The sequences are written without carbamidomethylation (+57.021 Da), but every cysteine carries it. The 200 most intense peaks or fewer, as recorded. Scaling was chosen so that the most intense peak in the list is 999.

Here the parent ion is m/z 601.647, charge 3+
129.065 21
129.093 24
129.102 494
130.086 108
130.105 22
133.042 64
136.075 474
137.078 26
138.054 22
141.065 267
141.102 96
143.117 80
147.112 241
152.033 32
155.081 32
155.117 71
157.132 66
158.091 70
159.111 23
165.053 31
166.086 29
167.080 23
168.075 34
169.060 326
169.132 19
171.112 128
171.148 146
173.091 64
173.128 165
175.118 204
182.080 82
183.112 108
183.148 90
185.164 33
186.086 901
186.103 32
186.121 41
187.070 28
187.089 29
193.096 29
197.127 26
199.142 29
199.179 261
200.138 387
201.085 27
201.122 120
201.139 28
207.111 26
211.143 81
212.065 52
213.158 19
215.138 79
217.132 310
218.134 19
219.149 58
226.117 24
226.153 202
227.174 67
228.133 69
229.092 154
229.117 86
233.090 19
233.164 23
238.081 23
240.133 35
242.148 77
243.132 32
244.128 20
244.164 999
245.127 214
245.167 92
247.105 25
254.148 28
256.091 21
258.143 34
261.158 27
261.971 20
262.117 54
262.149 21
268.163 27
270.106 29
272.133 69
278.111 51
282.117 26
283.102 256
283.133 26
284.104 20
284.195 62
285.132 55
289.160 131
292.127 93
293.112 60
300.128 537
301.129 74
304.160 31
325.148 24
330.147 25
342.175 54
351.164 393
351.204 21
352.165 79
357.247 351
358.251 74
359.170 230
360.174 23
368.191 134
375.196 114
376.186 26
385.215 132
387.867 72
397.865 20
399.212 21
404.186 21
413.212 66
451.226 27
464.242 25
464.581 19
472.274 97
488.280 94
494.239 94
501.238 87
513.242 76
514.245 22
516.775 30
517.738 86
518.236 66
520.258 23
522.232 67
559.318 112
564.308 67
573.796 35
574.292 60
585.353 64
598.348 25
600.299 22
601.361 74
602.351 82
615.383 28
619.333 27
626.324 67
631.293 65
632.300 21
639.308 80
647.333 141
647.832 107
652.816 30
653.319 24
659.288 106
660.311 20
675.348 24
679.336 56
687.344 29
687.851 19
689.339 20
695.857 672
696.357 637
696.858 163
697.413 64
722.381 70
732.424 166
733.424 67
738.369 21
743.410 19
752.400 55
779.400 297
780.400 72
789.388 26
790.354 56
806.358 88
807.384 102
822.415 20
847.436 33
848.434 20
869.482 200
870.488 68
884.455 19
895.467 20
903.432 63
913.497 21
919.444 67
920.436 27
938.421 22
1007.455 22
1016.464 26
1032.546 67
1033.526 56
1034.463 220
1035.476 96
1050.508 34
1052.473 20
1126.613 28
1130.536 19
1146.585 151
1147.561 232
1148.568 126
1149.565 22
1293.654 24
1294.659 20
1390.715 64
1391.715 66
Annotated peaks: 147.112 (y1 +K), 244.164 (y2 +P), 357.247 (y3 +L), 472.274 (y4 +D), 585.353 (y5 +I), 732.424 (y6 +F), 869.482 (y7 +H), 1032.546 (y8 +Y), 516.775 (y8 2+), 1146.585 (y9 +N), 573.796 (y9 2+), 1293.654 (y10 +F), 647.333 (y10 2+), 1390.715 (y11 +P), 695.857 (y11 2+), 752.400 (y12 2+ +I), 186.086 (b2 +AN), 300.128 (b3 +N), 413.212 (b4 +I), 129.102 (y1-H2O), 130.086 (y1-NH3), 226.153 (y2-H2O), 687.344 (y11-NH3 2+), 168.075 (b2-H2O), 169.060 (b2-NH3), 282.117 (b3-H2O), 283.102 (b3-NH3), 158.091 (a2), 272.133 (a3), 385.215 (a4), 183.148 (internal-IP-CO), 200.138 (internal-NI-CO), 201.122 (internal-ID-CO), 211.143 (internal-IP), 217.132 (internal-PF-CO), 228.133 (internal-NI), 229.092 (internal-NN), 229.117 (internal-ID), 233.164 (internal-FI-CO), 245.127 (internal-PF), 261.158 (internal-FI), 262.117 (internal-FN), 278.111 (internal-NY), 285.132 (internal-HF), 301.129 (internal-YH), 342.175 (internal-NNI), 359.170 (internal-PFN), 376.186 (internal-FID), 513.242 (internal-HFID), 522.232 (internal-PFNY), 659.288 (internal-PFNYH), 806.358 (internal-PFNYHF), 136.075 (immonium Y), 130.105 (y1-H2O M+1), 137.078 (immonium Y M+1), 201.139 (internal-NI-CO M+1), 218.134 (internal-PF-CO M+1), 245.167 (y2 M+1), 284.104 (b3-NH3 M+1), 358.251 (y3 M+1), 360.174 (internal-PFN M+1), 514.245 (internal-HFID M+1), 647.832 (y10 2+ M+1), 687.851 (y11-NH3 2+ M+1), 696.357 (y11 2+ M+1), 696.858 (y11 2+ M+2), 733.424 (y6 M+1), 870.488 (y7 M+1), 1294.659 (y10 M+1), 1391.715 (y11 M+1)
Sequences that fit:
  ANNIPFNYHFIDLPK, 99%
Mods: none
Chemical formula: C86H123N21O22
Monoisotopic mass: 1801.9152 Da
Matched intensity: 59%
Bonds covered: 13 of 14
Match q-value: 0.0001
From protein: glutathione transferase (TRIADDRAFT_59204, B3S557)
Location: 24-38
Measured neutral mass: 1801.919 Da

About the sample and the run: The sample is from Trichoplax sp. H2. Recorded for this sample: material: whole animals. Digestion enzyme: trypsin. Instrument used: Q Exactive. Fragmentation used: HCD.